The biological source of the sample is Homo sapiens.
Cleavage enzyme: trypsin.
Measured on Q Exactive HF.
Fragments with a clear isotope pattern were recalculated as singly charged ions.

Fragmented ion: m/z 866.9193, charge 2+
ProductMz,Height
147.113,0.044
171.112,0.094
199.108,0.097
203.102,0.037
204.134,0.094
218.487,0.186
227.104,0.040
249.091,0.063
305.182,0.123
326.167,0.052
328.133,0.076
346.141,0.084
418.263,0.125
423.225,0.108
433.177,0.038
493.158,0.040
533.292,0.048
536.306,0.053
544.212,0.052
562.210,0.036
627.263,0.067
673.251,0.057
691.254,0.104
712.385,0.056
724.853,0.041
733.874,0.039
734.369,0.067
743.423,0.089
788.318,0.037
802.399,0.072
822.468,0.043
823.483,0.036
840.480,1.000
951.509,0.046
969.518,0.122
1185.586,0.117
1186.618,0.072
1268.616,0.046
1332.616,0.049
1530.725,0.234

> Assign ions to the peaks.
{"y1 +K": 147.11, "y2 +G": 204.13, "y3 +T": 305.18, "y4 +L": 418.26, "y5 +D": 533.29, "y7 +PL": 743.42, "y8 +P": 840.48, "y9 +E": 969.52, "y11 +SE": 1185.59, "y12 +M[Oxidation]": 1332.62, "y14 +PT": 1530.73, "b2 +TT": 203.10, "y8-H2O": 822.47, "y9-H2O": 951.51, "int. TP-CO": 171.11, "int. TP": 199.11, "int. TM[Oxidation]": 249.09, "int. PLD": 326.17, "int. PTM[Oxidation]-H2O": 328.13, "int. PTM[Oxidation]": 346.14, "int. M[Oxidation]SEE": 493.16, "int. PPLDL": 536.31, "int. PTM[Oxidation]SEE": 691.25}

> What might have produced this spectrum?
{"TTPTM[Oxidation]SEEPPLDLTGK": "99%"}

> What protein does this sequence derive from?
Signal-induced proliferation-associated 1-like protein 3 (SIPA1L3, O60292), residues 1702 to 1717.

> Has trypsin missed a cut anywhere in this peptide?
Count: 0.

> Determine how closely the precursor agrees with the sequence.
Compared with the calculated m/z (866.9191), the error amounts to +0.2 ppm.

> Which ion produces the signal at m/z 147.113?
m/z 147.113 is due to y1, that is, the last residue (K), charge 1+.